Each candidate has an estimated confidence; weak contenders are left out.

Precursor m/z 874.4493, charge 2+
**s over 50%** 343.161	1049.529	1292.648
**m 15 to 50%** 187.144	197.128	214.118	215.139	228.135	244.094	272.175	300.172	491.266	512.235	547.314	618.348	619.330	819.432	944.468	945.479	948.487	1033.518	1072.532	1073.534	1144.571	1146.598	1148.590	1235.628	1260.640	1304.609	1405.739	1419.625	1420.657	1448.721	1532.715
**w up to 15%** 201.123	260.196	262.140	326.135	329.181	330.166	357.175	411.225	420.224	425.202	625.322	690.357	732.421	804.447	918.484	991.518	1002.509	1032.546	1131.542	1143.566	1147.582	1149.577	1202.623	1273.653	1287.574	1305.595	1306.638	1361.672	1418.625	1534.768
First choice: VNQ[+0.9840]IGSVTESLQAC[+57.0215]KL - very likely
Modifications: deamidation on Q3 and carbamidomethylation on C14
Calculated monoisotopic mass: 1746.8822 Da
Precursor error: +1.1 ppm
Neutral mass: 1746.884 Da
Residues whose order the peaks leave open: V1-N2, K15-L16
Ions assigned: b2 at 214.12, y2 at 260.20, b3-17 at 326.14, SLQ internal at 329.18, VTE internal at 330.17, b3 at 343.16, NQ[+0.9840]I internal at 357.18, y3 at 420.22, y4 at 491.27, y5 at 619.33, y6 at 732.42, y7 at 819.43, y8 at 948.49, y9 at 1049.53, y10 at 1148.59, y11 at 1235.63, y12 at 1292.65, y13 at 1405.74, y14 at 1534.77
Probable co-eluting peptide: ITLDC[+57.0215]AQATFISYDK, charge 2, m/z 873.43; its peaks: b2 at 215.14, y2 at 262.14, y3 at 425.20, y4 at 512.24, y5 at 625.32, y8 at 944.47, y9 at 1072.53, y10 at 1143.57, y12 at 1418.63

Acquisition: Material from Homo sapiens was analysed. Experimental condition: run type: fraction series; material: cell lysate tryptic digest; method: 2D SCX-RP UHPLC-MS/MS, long gradients; fraction: SCX 10 mM salt step. The spectra were recorded with HCD fragmentation.